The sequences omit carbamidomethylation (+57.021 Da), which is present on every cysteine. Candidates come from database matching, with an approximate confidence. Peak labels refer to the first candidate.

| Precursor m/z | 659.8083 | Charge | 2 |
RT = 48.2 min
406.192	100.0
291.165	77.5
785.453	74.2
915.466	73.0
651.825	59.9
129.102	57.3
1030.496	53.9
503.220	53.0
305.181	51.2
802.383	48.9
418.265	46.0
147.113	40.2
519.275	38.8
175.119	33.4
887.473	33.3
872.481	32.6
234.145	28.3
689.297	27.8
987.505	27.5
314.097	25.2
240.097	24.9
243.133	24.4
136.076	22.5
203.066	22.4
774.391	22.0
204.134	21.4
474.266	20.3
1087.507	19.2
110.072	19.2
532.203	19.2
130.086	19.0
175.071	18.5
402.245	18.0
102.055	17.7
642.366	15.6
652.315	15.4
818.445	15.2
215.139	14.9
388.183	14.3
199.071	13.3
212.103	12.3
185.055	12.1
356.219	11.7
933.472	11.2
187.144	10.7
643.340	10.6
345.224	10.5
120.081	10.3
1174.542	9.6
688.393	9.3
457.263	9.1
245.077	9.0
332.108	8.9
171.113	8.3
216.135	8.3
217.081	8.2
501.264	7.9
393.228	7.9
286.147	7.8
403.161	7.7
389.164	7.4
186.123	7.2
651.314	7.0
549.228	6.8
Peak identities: 175.119 [y1], 345.224 [y3], 474.266 [y4], 688.393 [y6], 785.453 [y7], 393.228 [y7^2+], 872.481 [y8], 987.505 [y9], 203.066 [b2], 332.108 [b3], 185.055 [b2-H2O], 314.097 [b3-H2O], 175.071 [a2], 102.055 [immonium E]
Putative peptide: DSEDSPTIEAVR 99%
PTMs: none; Chemical formula: C53H87N15O24; Share of listed intensity explained: 20%; Bond coverage: 8 of 11; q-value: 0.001; Residues whose order the peaks leave open: D1-S2, T7-I8, A10-V11

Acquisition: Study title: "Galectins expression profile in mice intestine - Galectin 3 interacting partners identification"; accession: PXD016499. Taxon: Mus musculus. Recorded for this sample: strain: C57BL/6; material: jejunum enterocytes. The proteins underwent trypsin digestion. Ions fragmented via HCD.